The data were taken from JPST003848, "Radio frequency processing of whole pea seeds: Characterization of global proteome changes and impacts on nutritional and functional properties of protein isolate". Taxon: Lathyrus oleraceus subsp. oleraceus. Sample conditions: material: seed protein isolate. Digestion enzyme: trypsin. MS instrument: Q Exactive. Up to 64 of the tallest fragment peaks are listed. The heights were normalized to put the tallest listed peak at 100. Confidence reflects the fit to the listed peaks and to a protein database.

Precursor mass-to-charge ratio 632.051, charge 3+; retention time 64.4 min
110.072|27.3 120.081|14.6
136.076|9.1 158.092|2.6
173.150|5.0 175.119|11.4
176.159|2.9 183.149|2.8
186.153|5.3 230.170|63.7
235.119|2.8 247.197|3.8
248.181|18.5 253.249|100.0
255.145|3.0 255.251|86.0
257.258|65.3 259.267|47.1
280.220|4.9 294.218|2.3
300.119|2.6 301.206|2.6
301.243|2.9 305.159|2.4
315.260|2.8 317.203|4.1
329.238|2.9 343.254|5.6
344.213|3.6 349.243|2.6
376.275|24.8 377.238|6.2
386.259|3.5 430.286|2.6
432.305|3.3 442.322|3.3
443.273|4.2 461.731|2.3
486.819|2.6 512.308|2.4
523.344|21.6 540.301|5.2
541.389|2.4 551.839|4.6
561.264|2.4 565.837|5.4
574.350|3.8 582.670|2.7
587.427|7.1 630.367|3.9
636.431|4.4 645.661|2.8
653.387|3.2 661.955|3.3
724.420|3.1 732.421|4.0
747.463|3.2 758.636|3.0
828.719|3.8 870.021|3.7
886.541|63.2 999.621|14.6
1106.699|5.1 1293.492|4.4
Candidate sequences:
1. (+229.16)-K(+229.16)PSDLMQIFK(+229.16) 99%
Mods: a TMT 6/10/11-plex tag on the N-terminus, a TMT 6/10/11-plex tag on K1 and a TMT 6/10/11-plex tag on K10; Intensity explained: 31%; Backbone bonds with an ion: 8 of 9; Taxon: Pisum sativum; Measured neutral mass: 1893.131 Da; Residues whose order the peaks leave open: P2-S3
Peak annotations:
110.072|27.3(?) 120.081|14.6(imm F)
136.076|9.1(?) 158.092|2.6(?)
173.150|5.0(?) 175.119|11.4(?)
176.159|2.9(?) 183.149|2.8(?)
186.153|5.3(?) 230.170|63.7(cleaved tag)
235.119|2.8(?) 247.197|3.8(?)
248.181|18.5(?) 253.249|100.0(?)
255.145|3.0(?) 255.251|86.0(?)
257.258|65.3(?) 259.267|47.1(?)
280.220|4.9(?) 294.218|2.3(b1^2+)
300.119|2.6(PSD internal) 301.206|2.6(?)
301.243|2.9(?) 305.159|2.4(?)
315.260|2.8(?) 317.203|4.1(?)
329.238|2.9(?) 343.254|5.6(?)
344.213|3.6(?) 349.243|2.6(?)
376.275|24.8(y1) 377.238|6.2(?)
386.259|3.5(b3^2+) 430.286|2.6(?)
432.305|3.3(?) 442.322|3.3(?)
443.273|4.2(?) 461.731|2.3(?)
486.819|2.6(?) 512.308|2.4(?)
523.344|21.6(y2) 540.301|5.2(?)
541.389|2.4(?) 551.839|4.6(?)
561.264|2.4(?) 565.837|5.4(b6^2+)
574.350|3.8(?) 582.670|2.7(?)
587.427|7.1(b1) 630.367|3.9(?)
636.431|4.4(y3) 645.661|2.8(?)
653.387|3.2(?) 661.955|3.3(?)
724.420|3.1(?) 732.421|4.0(?)
747.463|3.2(y4-NH3) 758.636|3.0(?)
828.719|3.8(?) 870.021|3.7(?)
886.541|63.2(b4) 999.621|14.6(b5)
1106.699|5.1(?) 1293.492|4.4(?)